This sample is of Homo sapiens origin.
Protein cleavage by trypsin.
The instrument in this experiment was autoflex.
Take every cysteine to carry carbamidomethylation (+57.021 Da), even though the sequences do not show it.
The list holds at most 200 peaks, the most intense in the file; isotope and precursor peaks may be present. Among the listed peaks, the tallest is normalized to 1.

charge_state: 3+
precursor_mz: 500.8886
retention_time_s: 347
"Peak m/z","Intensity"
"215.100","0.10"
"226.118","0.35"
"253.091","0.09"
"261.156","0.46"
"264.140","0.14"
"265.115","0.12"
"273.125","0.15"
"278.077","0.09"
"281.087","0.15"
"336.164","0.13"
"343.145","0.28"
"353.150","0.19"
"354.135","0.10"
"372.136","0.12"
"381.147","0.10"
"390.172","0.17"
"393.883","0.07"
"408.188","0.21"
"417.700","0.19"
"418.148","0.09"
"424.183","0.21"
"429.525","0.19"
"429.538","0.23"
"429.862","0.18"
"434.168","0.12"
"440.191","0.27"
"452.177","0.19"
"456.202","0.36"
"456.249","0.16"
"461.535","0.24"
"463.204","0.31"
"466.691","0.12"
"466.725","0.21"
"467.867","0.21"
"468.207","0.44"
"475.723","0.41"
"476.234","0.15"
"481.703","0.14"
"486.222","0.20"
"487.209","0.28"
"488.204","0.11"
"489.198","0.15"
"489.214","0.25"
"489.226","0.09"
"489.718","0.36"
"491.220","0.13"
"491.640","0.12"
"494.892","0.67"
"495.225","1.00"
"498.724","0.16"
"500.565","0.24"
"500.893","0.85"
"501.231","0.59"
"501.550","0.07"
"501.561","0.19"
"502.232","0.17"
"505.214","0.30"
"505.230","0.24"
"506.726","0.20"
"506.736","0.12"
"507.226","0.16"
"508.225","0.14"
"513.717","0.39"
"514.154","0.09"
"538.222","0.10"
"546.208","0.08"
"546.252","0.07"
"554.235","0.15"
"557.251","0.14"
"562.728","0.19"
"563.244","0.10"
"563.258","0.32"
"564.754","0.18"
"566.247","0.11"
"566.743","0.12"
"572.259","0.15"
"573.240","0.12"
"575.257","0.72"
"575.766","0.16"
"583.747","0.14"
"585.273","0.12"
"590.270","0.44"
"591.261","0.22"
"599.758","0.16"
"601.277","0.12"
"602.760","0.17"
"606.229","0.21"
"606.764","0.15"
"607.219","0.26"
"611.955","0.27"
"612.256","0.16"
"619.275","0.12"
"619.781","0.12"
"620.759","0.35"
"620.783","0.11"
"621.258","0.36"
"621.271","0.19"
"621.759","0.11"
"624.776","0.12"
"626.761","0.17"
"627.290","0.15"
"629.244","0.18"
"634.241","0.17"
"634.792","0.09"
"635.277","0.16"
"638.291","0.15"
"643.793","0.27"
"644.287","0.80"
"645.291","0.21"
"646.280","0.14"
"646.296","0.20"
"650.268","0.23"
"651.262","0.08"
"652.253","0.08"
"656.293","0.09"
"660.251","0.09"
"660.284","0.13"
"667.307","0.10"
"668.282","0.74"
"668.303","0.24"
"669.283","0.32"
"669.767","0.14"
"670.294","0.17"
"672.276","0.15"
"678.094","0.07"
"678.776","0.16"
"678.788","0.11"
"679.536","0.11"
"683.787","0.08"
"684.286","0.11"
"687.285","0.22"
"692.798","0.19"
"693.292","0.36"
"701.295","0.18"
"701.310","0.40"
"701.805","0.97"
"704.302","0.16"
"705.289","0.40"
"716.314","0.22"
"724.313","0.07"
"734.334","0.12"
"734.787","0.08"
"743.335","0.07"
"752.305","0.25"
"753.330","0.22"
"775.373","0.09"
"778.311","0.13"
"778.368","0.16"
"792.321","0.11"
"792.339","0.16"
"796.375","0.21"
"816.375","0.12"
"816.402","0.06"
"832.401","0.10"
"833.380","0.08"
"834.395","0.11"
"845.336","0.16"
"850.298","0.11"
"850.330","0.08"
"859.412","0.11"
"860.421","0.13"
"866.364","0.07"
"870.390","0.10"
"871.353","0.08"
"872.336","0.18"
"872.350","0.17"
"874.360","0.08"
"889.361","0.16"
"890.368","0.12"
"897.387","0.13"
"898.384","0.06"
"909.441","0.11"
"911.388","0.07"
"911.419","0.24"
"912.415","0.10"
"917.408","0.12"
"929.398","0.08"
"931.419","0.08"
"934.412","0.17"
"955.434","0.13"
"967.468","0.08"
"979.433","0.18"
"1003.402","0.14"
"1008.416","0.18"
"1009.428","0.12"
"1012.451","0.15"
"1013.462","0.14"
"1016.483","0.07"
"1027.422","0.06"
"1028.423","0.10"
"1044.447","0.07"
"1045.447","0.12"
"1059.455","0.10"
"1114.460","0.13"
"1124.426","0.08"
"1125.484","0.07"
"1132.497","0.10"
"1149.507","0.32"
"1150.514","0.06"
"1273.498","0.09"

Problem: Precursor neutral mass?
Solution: The calculation (m/z − 1.00728) × 3 returns 1499.644 Da.

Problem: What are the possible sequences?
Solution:
1. VDHHTDKYEN(+0.98)NK, probability 0.98

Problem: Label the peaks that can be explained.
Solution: b2 at 215.100; internal DH at 253.091; y2 at 261.156; b6^2 at 353.150; internal HTD at 354.135; y6-NH3^2 at 390.172; b7-H2O^2 at 408.188; y10^3 at 429.525; y10^3 13C at 429.862; y7^2 at 456.202; y11^3 at 467.867; y4-H2O at 487.209; y4-NH3 at 488.204; b4 at 489.214; b8-H2O^2 at 489.718; parent-H2O^3 at 494.892; parent-NH3^3 at 495.225; b8^2 at 498.724; parent^3 at 500.893; parent^3 13C at 501.231; parent^3 13C2 at 501.561; y4 at 505.230; y8^2 at 506.726; y8^2 13C at 507.226; b9-H2O^2 at 554.235; b9^2 at 563.258; y9-H2O^2 at 566.247; y9-NH3^2 at 566.743; b5-H2O at 572.259; y9^2 at 575.257; b5 at 590.270; b10-NH3^2 at 612.256; b10^2 at 620.759; b10^2 13C at 621.258; b10^2 13C2 at 621.759; y10-H2O^2 at 634.792; y10-NH3^2 at 635.277; y10^2 at 643.793; y5-H2O at 650.268; y5-NH3 at 651.262; y5 at 668.282; y5 13C at 669.283; b6-H2O at 687.285; y11-NH3^2 at 692.798; y11^2 at 701.310; b6 at 705.289; y6-H2O at 778.368; y6 at 796.375; b7 at 833.380; y7 at 911.419; y7 13C at 912.415; b8-NH3 at 979.433; y8 at 1012.451; y8 13C at 1013.462; b9 at 1125.484; y9-NH3 at 1132.497; y9 at 1149.507; y9 13C at 1150.514